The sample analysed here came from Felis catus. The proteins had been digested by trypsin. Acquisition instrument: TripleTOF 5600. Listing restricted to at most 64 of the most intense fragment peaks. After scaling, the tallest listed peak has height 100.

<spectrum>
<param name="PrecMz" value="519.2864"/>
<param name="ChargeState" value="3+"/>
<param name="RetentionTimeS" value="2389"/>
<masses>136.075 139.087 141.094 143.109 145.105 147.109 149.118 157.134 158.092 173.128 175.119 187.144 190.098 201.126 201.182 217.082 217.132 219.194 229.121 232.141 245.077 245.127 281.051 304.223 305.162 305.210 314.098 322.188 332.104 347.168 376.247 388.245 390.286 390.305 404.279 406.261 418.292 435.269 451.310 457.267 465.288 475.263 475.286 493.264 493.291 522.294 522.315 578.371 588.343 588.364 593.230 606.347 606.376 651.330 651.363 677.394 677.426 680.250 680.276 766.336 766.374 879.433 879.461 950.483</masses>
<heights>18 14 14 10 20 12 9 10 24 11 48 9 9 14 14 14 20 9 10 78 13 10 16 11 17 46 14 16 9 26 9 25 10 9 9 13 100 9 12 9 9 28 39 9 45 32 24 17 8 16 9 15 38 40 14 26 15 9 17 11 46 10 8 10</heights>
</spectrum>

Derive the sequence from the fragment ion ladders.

The precursor has m/z 519.2864 and charge 3+, which gives a neutral mass of 1554.837 Da.

y ladder as read from the C-terminus, with water plus a proton (19.018) as the base:
y1 175.119: +156.101 = R
y2 322.188: +147.069 = F
y3 435.269: +113.081 = L/I
y4 522.294: +87.025 = S
y6 766.374: +244.080 = a mass that would fit D + E, or M(+15.99) + P
y7 879.461: +113.087 = L/I
y8 950.483: +71.022 = A
Going from the last y ion to the whole peptide (MH+): 605.36 = a gap of unknown composition

b ions in order from the N-terminus, measured from a proton (1.007):
b1 406.261: +405.254 = T with the terminal +304.21
b2 493.291: +87.030 = S
b3 606.376: +113.085 = L/I
b4 677.426: +71.050 = A

That gives [+304.2054]-TSLAL(244.080 Da)SLFR; these steps do not settle the rest. I and L are not distinguished.

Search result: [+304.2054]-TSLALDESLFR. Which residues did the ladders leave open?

DE weighs 244.070, for the gap of 244.080.
Calculated mass 1554.856 Da; observed 1554.837 Da.

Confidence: 0.99
Ions assigned: 158.092: y1-NH3, 175.119: y1, 305.162: y2-NH3, 322.188: y2, 406.261: b1, 435.269: y3, 475.286: b2-H2O, 493.291: b2, 522.294: y4, 578.371: a3, 588.364: b3-H2O, 606.376: b3, 677.426: b4, 766.374: y6, 879.461: y7, 950.483: y8